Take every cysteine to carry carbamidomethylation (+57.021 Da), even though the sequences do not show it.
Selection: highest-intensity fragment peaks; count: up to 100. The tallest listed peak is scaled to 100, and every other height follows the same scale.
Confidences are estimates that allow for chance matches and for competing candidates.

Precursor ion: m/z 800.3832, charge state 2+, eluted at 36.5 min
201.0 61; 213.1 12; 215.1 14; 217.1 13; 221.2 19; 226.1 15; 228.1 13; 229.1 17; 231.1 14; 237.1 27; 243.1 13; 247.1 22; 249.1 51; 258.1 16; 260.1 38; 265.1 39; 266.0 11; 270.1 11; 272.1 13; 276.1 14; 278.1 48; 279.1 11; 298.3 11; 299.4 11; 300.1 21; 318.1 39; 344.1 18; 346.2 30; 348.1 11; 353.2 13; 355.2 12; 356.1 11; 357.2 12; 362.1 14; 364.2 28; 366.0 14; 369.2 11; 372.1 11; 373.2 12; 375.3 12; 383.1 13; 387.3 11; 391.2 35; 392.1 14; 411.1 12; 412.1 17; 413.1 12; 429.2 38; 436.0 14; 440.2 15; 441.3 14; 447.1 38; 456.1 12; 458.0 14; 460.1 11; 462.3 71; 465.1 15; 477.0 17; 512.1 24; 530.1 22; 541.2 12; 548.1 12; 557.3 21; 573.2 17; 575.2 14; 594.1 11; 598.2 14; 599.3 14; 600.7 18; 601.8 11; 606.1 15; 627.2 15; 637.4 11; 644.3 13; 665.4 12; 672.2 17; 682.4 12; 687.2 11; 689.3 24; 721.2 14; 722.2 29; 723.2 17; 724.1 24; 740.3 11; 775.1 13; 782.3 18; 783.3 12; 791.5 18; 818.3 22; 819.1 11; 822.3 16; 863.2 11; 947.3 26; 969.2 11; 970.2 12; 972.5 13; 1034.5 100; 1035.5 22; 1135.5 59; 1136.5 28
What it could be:
1. EAYTTSEENLALMK (prob. 0.99)
PTMs: none | Calculated mass: 1598.7498 Da | Precursor mass error: +1.3 ppm | Explained intensity: 33% | Cleavages seen: 9 of 13 | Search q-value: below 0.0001 | Protein match: Iron permease EfeU (efeU, P39595) | Residues: 175-188 | Neutral mass: 1598.752 Da
Fragment assignments: 201.0 b2; 260.1 y2-H2O; 278.1 y2; 364.2 b3; 373.2 y3-H2O; 391.2 y3; 447.1 b4-H2O; 462.3 y4; 465.1 b4; 548.1 b5-H2O; 557.3 y5-H2O; 689.3 y6; 782.3 b7; 791.5 p-H2O++; 1034.5 y9; 1035.5 y9 13C; 1135.5 y10; 1136.5 y10 13C

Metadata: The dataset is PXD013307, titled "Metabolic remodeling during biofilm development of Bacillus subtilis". The sample is from Bacillus subtilis subsp. subtilis NCIB 3610 = ATCC 6051 = DSM 10. Digestion: trypsin. The fragmentation method was HCD. MS2 resolution: low (0.5 m/z tolerance).